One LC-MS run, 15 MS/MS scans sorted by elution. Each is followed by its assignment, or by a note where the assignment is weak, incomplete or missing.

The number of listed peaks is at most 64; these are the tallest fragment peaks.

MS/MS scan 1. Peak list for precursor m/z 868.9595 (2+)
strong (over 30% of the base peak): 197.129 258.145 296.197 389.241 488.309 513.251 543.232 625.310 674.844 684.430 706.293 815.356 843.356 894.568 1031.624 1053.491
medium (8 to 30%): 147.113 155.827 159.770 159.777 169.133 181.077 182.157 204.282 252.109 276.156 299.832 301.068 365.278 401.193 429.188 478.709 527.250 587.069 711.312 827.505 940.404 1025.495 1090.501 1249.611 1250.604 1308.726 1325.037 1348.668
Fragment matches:
147.113: y1
276.156: y2
389.241: y3
488.309: y4
684.430: y6
894.568: y8
1031.624: y9
1308.726: y11
429.188: b4
543.232: b5
706.293: b6
843.356: b7
940.404: b8
1053.491: b9
527.250: b9++
1249.611: b11
625.310: b11++
674.844: b12++
258.145: y2-H2O
401.193: a4
815.356: a7
1025.495: a9
169.133: internal-PV-CO
197.129: internal-PV
252.109: internal-HN
296.197: internal-PVV
1250.604: b11 isotope
Peptide call: YGAHNYHPLPVVLEK (secure, 99%)
Precursor error: -0.1 ppm | Bonds covered: 10 of 14

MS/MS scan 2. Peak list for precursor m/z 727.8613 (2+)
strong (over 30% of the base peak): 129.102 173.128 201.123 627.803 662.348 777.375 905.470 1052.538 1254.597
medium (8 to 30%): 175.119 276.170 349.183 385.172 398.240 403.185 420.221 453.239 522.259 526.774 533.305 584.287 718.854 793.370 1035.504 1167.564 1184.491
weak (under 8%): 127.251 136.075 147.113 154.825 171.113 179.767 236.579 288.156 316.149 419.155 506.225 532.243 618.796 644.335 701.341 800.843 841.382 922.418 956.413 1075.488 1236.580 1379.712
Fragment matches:
175.119: y1
349.183: y3
420.221: y4
533.305: y5
662.348: y6
777.375: y7
905.470: y8
453.239: y8++
1052.538: y9
526.774: y9++
1167.564: y10
584.287: y10++
1254.597: y11
627.803: y11++
201.123: b2
288.156: b3
403.185: b4
793.370: b7
922.418: b8
1035.504: b9
644.335: y6-H2O
1236.580: y11-H2O
618.796: y11-H2O++
385.172: b4-H2O
532.243: b5-H2O
173.128: a2
718.854: parent-H2O++
276.170: internal-FK
316.149: internal-LSD
506.225: internal-DFKD
Peptide call: SLSDFKDEIASSR (secure, 99%)
Precursor error: +2.2 ppm | Bonds covered: 10 of 12

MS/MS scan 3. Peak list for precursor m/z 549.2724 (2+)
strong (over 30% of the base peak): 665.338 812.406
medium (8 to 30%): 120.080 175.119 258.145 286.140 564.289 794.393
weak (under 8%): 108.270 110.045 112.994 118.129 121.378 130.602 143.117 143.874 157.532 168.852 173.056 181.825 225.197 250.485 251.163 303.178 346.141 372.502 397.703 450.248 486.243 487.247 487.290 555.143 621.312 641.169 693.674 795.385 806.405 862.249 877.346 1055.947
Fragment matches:
175.119: y1
303.178: y2
450.248: y3
564.289: y4
665.338: y5
812.406: y6
173.056: b2
286.140: b3
794.393: y6-H2O
795.385: y6-NH3
397.703: y6-H2O++
258.145: a3
120.080: imm F
Peptide call: DGLFTNFQR (secure, 99%)
Precursor error: +0.1 ppm | Bonds covered: 7 of 8

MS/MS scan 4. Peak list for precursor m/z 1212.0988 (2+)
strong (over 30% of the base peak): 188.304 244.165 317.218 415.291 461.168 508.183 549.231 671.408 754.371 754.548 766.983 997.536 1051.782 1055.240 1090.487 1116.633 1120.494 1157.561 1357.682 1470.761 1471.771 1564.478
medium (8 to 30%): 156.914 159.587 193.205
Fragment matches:
244.165: y2
671.408: y6
997.536: y9
1157.561: y10
1357.682: y12
1470.761: y13
549.231: b5
1471.771: y13 isotope
Peptide call: YAQGEYAGIISIC(cam)PNDGKELPK (probable, 90%)
Precursor error: -0.3 ppm | Bonds covered: 7 of 21

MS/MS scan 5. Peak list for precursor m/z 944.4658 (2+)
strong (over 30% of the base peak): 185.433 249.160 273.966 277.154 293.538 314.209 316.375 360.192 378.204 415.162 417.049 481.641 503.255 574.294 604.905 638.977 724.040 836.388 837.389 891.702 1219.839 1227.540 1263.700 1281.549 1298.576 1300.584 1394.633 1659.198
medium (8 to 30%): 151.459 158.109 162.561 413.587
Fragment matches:
503.255: y4
574.294: y5
836.388: y7
1227.540: y10
1298.576: y11
277.154: b2
378.204: b3
1281.549: y11-NH3
1394.633: y12-NH3
360.192: b3-H2O
249.160: a2
314.209: internal-TVL
Peptide call: LYTVLANNYFDANQNK (probable, 90%)
Precursor error: +0.4 ppm | Bonds covered: 7 of 15

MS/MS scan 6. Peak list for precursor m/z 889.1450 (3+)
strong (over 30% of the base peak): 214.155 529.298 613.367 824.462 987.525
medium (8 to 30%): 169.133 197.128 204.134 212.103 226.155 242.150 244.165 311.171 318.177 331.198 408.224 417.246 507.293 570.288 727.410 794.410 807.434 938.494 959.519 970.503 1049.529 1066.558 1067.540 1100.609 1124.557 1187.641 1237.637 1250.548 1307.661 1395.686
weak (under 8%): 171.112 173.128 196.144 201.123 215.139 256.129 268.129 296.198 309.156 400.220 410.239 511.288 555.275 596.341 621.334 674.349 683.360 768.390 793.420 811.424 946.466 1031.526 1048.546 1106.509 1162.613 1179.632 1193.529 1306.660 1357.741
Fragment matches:
204.134: y2
318.177: y3
417.246: y4
613.367: y6
727.410: y7
824.462: y8
987.525: y9
1100.609: y10
1187.641: y11
1357.741: y13
242.150: b2
811.424: b7
1066.558: b10
1179.632: b11
683.360: b13++
400.220: y4-NH3
596.341: y6-NH3
807.434: y8-NH3
970.503: y9-NH3
793.420: b7-H2O
794.410: b7-NH3
1048.546: b10-H2O
1162.613: b11-NH3
674.349: b13-H2O++
214.155: a2
169.133: internal-PV-CO
171.112: internal-GI
173.128: internal-LS-CO
197.128: internal-PV
201.123: internal-LS
212.103: internal-PN
226.155: internal-PK
256.129: internal-PTG
296.198: internal-PVV
309.156: internal-PNP
311.171: internal-NPV
408.224: internal-PNPV
410.239: internal-NPVV
507.293: internal-PNPVV
555.275: internal-PTGIEG
570.288: internal-PKTQD
621.334: internal-PNPVVN
Peptide call: QLPKTQDPTGIEGLSLYPNPVVNGK (secure, 99%)
Precursor error: +0.3 ppm | Bonds covered: 15 of 24

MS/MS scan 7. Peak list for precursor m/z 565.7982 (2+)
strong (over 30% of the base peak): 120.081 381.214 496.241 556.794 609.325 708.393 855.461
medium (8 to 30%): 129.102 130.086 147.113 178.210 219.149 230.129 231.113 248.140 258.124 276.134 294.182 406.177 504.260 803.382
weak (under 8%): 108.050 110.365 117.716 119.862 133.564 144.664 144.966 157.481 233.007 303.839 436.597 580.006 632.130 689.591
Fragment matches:
147.113: y1
294.182: y2
381.214: y3
496.241: y4
609.325: y5
708.393: y6
855.461: y7
276.134: b2
129.102: y1-H2O
130.086: y1-NH3
258.124: b2-H2O
406.177: b3-NH3
504.260: b4-H2O
248.140: a2
556.794: parent-H2O++
120.081: imm F
Peptide call: QFFVIDSFK (secure, 99%)
Precursor error: +0.9 ppm | Bonds covered: 7 of 8

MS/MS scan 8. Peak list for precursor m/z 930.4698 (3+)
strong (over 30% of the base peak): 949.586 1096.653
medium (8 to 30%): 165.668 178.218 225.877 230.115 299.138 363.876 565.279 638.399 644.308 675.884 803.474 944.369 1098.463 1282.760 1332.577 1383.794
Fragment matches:
638.399: y5
949.586: y8
1096.653: y9
1282.760: y11
1383.794: y12
1098.463: b9-NH3
299.138: a2
230.115: internal-TQ
Peptide call: YYNM(ox)QLNATQYTSVFPLTHQLIK (uncertain, 60%)

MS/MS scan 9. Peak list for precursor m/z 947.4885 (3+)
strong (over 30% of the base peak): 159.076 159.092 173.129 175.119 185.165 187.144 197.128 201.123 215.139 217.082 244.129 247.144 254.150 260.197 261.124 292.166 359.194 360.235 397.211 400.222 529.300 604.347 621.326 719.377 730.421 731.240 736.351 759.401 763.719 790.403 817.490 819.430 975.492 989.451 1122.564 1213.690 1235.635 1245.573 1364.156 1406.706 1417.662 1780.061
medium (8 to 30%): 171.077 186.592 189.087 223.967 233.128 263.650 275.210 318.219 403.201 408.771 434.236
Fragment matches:
260.197: y2
604.347: y5
719.377: y6
790.403: y7
975.492: y9
1122.564: y10
1235.635: y11
1406.706: y13
217.082: b2
621.326: b5
736.351: b6
189.087: a2
400.222: internal-VGDK
159.092: imm W
Peptide call: SEYKLDVTVGDKVGNLFANADGTWIK (probable, 90%)
Precursor error: +1.6 ppm | Bonds covered: 11 of 25

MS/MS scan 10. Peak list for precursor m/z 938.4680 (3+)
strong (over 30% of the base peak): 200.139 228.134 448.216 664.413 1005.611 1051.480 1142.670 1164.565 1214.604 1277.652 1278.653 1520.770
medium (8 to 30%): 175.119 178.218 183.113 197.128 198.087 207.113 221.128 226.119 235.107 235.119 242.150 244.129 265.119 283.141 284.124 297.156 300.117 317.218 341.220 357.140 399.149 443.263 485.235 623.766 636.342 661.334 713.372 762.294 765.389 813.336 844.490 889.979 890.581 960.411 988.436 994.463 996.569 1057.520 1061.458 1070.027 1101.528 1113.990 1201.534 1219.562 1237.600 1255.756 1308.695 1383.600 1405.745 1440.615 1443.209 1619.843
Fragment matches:
175.119: y1
636.342: y5
765.389: y6
994.463: y8
1051.480: y9
1164.565: y10
1277.652: y11
1405.745: y12
1520.770: y13
1619.843: y14
228.134: b2
341.220: b3
200.139: a2
1278.653: y11 isotope
Peptide call: NLISFTGGSSTEVDKLIGNDELGQYR (probable, 90%)
Precursor error: -2.0 ppm | Bonds covered: 12 of 25

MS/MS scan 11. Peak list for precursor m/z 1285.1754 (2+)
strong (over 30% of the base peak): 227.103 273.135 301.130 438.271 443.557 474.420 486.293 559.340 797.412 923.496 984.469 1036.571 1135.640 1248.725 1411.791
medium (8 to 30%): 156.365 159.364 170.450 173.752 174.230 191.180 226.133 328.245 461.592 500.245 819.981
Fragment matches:
486.293: y4
923.496: y8
1036.571: y9
1135.640: y10
1248.725: y11
1411.791: y12
301.130: b2
273.135: a2
227.103: internal-PE
Peptide call: NWITNGNTASVYLVIAQTHPELK (probable, 90%)
Precursor error: +1.0 ppm | Bonds covered: 7 of 22

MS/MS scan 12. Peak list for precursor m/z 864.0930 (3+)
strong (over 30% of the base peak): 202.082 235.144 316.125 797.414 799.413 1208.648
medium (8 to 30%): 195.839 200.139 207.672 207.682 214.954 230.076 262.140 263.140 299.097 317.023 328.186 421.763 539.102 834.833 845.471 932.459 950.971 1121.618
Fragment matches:
262.140: y2
845.471: y7
1121.618: y9
1208.648: y10
202.082: b2
316.125: b3
299.097: b3-NH3
230.076: internal-ND
235.144: internal-YV-CO
263.140: internal-YV
Peptide call: SNNIYVFNDSDLSYLNKLDLDK (probable, 90%)
Precursor error: -1.0 ppm | Bonds covered: 6 of 21

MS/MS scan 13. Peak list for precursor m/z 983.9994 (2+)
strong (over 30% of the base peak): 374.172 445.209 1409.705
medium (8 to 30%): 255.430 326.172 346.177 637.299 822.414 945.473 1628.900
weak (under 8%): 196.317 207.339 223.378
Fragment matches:
637.299: y6
822.414: y8
1409.705: y13
374.172: b3
445.209: b4
346.177: a3
326.172: internal-PID
Peptide call: (pyro)-QYVAIPIDYVGKGDGFNK (probable, 90%)
Precursor error: +0.3 ppm | Bonds covered: 5 of 17

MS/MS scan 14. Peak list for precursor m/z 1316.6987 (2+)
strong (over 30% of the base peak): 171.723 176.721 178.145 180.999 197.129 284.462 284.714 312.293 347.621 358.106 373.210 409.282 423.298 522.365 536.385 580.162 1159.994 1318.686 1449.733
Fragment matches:
373.210: y3
1318.686: y11
1449.733: y12
197.129: b2
409.282: b4
522.365: b5
423.298: internal-PVLL
536.385: internal-PVLLI
Peptide call: VPVLLIGDYNVMPTELDVYKPEK (probable, 90%)
Precursor error: -1.6 ppm | Bonds covered: 6 of 22

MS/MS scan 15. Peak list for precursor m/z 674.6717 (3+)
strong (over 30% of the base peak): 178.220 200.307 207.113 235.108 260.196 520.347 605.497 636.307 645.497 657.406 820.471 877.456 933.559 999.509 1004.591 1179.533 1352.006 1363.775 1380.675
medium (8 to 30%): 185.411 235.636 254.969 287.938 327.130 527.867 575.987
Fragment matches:
260.196: y2
520.347: y4
657.406: y5
820.471: y6
933.559: y7
1004.591: y8
327.130: b4
Peptide call: GPDGDAM(ox)GSTLALYHFLLK (probable, 90%)
Precursor error: +0.2 ppm | Bonds covered: 7 of 18

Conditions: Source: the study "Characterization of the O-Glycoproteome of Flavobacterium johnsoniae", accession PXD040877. Sample species: Flavobacterium johnsoniae UW101. Protease: trypsin. These spectra were measured on Orbitrap Fusion Lumos.